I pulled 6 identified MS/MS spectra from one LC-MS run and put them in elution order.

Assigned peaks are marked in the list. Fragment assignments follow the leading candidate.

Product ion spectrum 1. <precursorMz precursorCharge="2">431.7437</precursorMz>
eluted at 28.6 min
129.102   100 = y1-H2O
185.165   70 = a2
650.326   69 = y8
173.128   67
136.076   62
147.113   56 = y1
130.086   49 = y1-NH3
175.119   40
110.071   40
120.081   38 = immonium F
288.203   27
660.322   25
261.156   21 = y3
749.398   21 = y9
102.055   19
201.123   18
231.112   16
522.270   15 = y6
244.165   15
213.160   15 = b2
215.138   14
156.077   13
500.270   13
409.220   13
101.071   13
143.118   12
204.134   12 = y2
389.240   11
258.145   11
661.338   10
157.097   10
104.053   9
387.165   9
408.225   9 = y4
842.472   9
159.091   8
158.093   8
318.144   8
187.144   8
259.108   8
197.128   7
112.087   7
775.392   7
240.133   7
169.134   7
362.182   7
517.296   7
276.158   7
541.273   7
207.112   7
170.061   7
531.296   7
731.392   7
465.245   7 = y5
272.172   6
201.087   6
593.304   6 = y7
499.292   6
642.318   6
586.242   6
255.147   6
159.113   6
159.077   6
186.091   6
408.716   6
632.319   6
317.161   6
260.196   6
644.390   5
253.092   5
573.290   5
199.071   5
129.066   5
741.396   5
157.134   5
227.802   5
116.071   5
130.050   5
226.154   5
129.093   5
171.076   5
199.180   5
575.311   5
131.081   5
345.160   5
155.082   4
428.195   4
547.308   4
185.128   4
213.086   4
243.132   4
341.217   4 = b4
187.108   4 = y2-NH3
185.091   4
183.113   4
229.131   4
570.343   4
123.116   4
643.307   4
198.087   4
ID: LVGAGGFGGK
Estimated confidence: very strong, 99%
Close rivals: nothing close
Calculated monoisotopic mass: 861.4709 Da | Precursor error: +2.3 ppm | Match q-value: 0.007 | Observed mass: 861.473 Da | Cleavage: one end was not made by the enzyme | Residues whose order the peaks leave open: none

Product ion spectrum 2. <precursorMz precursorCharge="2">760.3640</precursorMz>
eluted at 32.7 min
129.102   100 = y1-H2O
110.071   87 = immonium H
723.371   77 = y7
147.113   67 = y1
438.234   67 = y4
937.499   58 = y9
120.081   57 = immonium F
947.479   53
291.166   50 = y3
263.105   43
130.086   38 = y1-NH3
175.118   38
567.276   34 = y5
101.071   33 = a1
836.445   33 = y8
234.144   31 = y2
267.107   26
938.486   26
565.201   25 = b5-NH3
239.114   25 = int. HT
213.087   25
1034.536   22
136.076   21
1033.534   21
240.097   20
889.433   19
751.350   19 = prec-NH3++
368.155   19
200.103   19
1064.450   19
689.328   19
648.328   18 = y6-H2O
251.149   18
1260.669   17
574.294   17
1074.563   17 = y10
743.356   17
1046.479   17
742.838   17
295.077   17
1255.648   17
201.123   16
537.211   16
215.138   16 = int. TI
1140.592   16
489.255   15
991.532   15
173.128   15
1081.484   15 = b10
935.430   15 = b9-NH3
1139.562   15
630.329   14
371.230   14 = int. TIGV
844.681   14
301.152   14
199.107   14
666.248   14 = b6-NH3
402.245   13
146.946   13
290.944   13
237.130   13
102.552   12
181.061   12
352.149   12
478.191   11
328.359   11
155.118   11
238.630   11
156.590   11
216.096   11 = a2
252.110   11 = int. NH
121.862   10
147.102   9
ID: QDSNHTIGVEFGSK picked at isotope +1
Estimated confidence: very strong, 98%
Close rivals: nothing close
Calculated monoisotopic mass: 1517.7110 Da | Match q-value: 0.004 | Observed mass: 1518.713 Da (M+1 peak) | Residues whose order the peaks leave open: Q1-N4, G8-V9

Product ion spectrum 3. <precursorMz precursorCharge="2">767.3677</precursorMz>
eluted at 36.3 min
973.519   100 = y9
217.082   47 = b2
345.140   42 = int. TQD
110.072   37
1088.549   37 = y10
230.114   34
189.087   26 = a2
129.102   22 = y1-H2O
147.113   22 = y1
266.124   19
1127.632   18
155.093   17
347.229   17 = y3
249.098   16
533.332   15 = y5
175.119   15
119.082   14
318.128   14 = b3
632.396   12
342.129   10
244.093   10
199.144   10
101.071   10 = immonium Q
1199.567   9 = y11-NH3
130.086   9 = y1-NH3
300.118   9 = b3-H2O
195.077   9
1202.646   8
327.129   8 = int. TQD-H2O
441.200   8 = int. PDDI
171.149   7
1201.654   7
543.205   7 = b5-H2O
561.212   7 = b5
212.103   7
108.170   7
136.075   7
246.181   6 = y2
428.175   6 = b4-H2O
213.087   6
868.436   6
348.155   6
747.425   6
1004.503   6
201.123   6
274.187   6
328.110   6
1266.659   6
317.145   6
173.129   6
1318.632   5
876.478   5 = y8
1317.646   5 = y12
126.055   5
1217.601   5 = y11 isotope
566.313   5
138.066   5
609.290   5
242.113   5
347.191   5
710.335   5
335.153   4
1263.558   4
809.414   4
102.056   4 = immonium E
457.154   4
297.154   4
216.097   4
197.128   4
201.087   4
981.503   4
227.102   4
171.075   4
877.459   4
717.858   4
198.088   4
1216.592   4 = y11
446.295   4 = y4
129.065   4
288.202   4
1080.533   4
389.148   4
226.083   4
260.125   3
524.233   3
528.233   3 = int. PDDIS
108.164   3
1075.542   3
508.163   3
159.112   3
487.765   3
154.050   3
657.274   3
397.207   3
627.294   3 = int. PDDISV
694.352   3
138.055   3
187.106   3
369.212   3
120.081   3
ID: SETQDPDDISVTVK
Estimated confidence: very strong, 99%
Close rivals: nothing close
Calculated monoisotopic mass: 1532.7206 Da | Precursor error: +0.2 ppm | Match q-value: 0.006 | Observed mass: 1532.721 Da | Cleavage: one end was not made by the enzyme | Residues whose order the peaks leave open: S1-E2, D7-I9

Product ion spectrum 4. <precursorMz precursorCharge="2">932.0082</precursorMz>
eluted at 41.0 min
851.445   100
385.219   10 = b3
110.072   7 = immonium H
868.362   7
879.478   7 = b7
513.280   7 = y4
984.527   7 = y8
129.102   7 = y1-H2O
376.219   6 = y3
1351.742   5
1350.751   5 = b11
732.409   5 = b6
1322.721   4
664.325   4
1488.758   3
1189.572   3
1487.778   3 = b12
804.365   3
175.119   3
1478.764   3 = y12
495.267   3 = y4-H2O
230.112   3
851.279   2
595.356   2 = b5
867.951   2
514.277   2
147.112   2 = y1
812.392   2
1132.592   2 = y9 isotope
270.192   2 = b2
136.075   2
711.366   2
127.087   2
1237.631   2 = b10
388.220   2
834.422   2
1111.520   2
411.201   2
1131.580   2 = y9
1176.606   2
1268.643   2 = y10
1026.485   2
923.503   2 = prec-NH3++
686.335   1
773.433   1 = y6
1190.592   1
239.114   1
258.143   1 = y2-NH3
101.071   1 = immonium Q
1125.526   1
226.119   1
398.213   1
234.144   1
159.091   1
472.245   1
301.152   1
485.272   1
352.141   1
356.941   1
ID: IRDPIHFPNFIHTQK
Estimated confidence: very strong, 99%
Close rivals: nothing close
Calculated monoisotopic mass: 1861.9951 Da | Precursor error: +3.6 ppm | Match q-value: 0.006 | Observed mass: 1862.002 Da | Cleavage: one end was not made by the enzyme | Residues whose order the peaks leave open: I1-R2, P4-I5, P8-N9, T13-Q14

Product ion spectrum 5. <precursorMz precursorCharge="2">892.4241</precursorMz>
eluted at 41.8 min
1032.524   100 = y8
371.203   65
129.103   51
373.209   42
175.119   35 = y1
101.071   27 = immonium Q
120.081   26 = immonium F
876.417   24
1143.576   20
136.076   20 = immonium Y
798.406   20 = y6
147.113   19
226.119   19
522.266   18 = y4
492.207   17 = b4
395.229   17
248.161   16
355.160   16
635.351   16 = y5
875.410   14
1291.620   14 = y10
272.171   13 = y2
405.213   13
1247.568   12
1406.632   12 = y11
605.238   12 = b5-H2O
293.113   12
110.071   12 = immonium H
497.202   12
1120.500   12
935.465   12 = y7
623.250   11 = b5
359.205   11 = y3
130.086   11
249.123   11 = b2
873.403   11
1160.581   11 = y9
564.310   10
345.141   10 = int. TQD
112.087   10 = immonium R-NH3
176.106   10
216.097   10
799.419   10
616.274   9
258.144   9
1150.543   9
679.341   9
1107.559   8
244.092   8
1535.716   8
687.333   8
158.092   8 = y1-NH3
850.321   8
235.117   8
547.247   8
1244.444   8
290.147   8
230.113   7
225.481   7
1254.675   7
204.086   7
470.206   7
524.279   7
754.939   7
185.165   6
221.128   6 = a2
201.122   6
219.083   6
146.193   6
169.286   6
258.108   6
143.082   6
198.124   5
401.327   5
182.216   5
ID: FTQDMQPHYIYSPR picked at isotope +1
Estimated confidence: very strong, 99%
Close rivals: nothing close
Calculated monoisotopic mass: 1781.8195 Da | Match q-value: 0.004 | Observed mass: 1782.834 Da (M+1 peak) | Residues whose order the peaks leave open: F1-T2

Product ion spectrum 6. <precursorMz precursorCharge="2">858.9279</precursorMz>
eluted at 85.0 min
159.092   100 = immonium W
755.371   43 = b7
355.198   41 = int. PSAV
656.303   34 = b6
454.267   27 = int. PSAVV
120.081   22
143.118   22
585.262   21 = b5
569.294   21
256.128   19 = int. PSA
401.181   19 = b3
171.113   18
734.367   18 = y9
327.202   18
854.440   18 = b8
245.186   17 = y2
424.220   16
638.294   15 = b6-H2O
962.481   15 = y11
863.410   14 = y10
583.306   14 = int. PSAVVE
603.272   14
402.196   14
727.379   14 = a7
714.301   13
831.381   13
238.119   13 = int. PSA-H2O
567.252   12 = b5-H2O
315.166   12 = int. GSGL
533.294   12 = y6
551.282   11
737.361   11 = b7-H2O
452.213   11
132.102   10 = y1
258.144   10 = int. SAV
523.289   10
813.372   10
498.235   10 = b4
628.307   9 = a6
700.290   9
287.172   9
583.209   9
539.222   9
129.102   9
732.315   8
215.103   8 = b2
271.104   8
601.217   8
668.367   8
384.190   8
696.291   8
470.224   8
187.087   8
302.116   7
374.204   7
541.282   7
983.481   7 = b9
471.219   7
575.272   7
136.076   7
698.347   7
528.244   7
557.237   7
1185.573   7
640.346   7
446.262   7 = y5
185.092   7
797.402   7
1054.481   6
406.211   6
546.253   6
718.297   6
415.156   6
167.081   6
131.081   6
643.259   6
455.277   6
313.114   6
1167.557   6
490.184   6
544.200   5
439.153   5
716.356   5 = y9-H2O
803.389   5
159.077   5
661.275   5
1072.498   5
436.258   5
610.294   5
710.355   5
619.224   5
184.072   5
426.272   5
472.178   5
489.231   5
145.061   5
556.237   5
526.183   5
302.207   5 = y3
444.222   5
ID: VDWPSAVVEGGSSGSGLL
Estimated confidence: very strong, 99%
Close rivals: nothing close
Calculated monoisotopic mass: 1715.8366 Da | Precursor error: +2.7 ppm | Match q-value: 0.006 | Observed mass: 1715.841 Da | Cleavage: one end was not made by the enzyme | Residues whose order the peaks leave open: V1-D2, G10-S12, G14-S15

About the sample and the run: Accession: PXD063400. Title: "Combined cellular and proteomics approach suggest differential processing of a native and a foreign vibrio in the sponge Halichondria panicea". Sample conditions: organism: Halichondria panicea; material: dissociated sponge cells. Digestion protease: trypsin. Recorded with HCD fragmentation (instrument: Q Exactive Plus).